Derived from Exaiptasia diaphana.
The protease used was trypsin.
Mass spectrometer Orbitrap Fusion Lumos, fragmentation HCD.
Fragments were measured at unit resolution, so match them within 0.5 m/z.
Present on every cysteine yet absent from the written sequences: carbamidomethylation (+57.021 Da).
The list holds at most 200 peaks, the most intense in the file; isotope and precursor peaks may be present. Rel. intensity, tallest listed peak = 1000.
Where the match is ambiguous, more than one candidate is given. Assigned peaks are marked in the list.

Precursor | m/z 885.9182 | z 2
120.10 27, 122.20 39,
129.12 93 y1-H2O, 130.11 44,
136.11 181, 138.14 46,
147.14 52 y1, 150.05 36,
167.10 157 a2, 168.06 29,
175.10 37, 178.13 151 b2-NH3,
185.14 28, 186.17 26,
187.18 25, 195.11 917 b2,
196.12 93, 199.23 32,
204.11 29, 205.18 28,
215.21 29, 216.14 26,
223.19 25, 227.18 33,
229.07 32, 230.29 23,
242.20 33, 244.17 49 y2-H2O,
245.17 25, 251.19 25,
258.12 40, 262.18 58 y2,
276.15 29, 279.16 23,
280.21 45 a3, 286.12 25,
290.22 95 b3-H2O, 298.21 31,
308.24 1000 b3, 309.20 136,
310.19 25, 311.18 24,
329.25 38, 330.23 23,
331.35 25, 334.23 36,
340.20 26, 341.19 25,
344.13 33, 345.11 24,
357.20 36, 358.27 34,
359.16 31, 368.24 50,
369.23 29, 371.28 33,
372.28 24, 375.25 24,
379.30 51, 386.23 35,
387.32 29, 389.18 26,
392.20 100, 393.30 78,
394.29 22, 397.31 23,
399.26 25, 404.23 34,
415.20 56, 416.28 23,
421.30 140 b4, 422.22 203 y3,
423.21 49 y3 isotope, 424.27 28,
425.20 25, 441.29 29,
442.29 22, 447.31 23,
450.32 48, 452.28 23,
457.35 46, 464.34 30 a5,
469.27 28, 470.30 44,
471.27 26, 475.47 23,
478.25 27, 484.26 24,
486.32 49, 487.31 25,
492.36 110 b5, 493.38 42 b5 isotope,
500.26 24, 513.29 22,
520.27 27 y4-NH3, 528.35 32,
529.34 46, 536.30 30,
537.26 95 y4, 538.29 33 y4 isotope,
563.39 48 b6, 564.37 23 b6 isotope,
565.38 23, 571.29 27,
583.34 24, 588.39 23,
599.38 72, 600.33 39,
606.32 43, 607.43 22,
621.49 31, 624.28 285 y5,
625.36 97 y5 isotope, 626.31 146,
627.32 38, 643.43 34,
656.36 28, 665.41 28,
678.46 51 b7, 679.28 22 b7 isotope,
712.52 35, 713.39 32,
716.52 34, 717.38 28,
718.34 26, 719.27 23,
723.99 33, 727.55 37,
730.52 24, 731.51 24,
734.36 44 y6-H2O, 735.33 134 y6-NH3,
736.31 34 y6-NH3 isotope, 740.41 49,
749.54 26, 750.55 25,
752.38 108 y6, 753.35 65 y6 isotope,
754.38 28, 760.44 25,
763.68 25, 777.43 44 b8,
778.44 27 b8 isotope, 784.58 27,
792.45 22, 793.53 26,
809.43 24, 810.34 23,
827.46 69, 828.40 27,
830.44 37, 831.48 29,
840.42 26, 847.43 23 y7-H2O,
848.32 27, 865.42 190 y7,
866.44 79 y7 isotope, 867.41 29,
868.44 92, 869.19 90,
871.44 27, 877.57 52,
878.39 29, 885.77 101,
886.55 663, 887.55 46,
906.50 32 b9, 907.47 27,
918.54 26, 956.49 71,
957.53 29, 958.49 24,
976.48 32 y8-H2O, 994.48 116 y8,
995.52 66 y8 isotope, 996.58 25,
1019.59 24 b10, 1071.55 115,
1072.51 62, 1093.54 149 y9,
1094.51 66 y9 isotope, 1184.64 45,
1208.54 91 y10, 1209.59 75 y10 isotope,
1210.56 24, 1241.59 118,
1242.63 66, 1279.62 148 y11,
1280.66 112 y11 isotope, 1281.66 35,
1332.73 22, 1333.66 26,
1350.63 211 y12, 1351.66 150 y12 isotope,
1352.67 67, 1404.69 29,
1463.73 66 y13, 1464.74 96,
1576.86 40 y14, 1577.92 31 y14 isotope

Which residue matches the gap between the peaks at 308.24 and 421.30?
That is a gap of 113.06, so it matches leucine or isoleucine (L/I) (residue mass 113.08).

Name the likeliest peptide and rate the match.
GHLIAADVELQSDCDK
Conf.: 99%